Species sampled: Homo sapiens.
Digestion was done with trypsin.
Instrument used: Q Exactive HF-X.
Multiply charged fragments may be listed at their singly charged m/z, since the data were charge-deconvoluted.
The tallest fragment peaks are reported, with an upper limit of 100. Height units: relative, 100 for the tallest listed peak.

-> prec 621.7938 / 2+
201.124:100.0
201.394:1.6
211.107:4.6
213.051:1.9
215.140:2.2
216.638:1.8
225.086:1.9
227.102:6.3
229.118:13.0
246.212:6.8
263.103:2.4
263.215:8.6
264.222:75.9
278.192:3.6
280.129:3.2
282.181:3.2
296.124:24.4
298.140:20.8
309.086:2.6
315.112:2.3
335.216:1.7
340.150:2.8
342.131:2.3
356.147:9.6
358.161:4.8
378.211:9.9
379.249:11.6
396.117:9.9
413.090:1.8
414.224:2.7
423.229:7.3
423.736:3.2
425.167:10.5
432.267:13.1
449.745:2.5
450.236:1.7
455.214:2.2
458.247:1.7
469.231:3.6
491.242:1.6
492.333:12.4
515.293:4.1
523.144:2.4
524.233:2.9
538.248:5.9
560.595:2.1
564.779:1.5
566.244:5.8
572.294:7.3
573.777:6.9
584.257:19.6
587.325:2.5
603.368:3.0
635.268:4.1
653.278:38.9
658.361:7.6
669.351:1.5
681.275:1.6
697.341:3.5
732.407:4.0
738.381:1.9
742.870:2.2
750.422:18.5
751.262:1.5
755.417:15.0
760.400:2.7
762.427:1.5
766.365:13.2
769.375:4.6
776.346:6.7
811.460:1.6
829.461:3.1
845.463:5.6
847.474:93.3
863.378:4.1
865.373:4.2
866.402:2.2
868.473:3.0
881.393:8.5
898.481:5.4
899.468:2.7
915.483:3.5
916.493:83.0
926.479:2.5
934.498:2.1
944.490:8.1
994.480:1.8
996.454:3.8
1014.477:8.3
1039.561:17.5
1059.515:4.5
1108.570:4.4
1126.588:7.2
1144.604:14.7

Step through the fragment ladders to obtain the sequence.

From precursor m/z 621.7938 and charge 2+, the neutral mass comes to 1241.573 Da.

y ions read from the C-terminal end; the starting point is water plus a proton (19.018):
y? 264.222: +245.204 = a stretch of undetermined residues
y? 379.249: +115.027 = D
y? 492.333: +113.084 = L/I
y? 750.422: +258.089 = maybe E + E
y? 847.474: +97.052 = P
y? 1014.477: +167.003 = S(+79.97)
Delta mass, final y ion to intact peptide (MH+): 228.10 = a gap, perhaps D + L/I, or E + V, or M + P, or N + N

b series, reading in from the N-terminus, initial value a proton (1.007):
b2 229.118: +228.111 = a gap, perhaps D + L/I, or E + V, or M + P
b3 396.117: +166.999 = S(+79.97)
b? 751.262: +355.145 = a stretch of undetermined residues

These steps get as far as <228.111>S(ph)P<258.089>LD<245.204>, leaving the gaps open. Read L as L or I.

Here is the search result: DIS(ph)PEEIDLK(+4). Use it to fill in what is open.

- DI: calculated 228.111, observed 228.111
- EE: calculated 258.085, observed 258.089
- LK(+4): calculated 245.204, observed 245.204
Calculated mass 1241.573 Da; observed 1241.573 Da.

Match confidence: very strong, 99%
Fragment matches: 201.124 (a2), 211.107 (b2-H2O), 227.102 (int(PE)), 229.118 (b2), 246.212 (y2-H2O), 264.222 (y2), 298.140 (b3-H3PO4), 340.150 (int(EID-H2O)), 356.147 (int(PEE)), 358.161 (int(EID)), 379.249 (y3), 396.117 (b3), 469.231 (int(PEEI)), 492.333 (y4), 515.293 (y9-H3PO4^2), 523.144 (int(S(ph)PEE)), 524.233 (b5-H3PO4), 584.257 (int(PEEID)), 603.368 (y5-H2O), 653.278 (b6-H3PO4), 697.341 (int(PEEIDL)), 732.407 (y6-H2O), 750.422 (y6), 751.262 (b6), 766.365 (b7-H3PO4), 829.461 (y7-H2O), 847.474 (y7), 881.393 (b8-H3PO4), 916.493 (y8-H3PO4), 994.480 (b9-H3PO4), 996.454 (y8-H2O), 1014.477 (y8)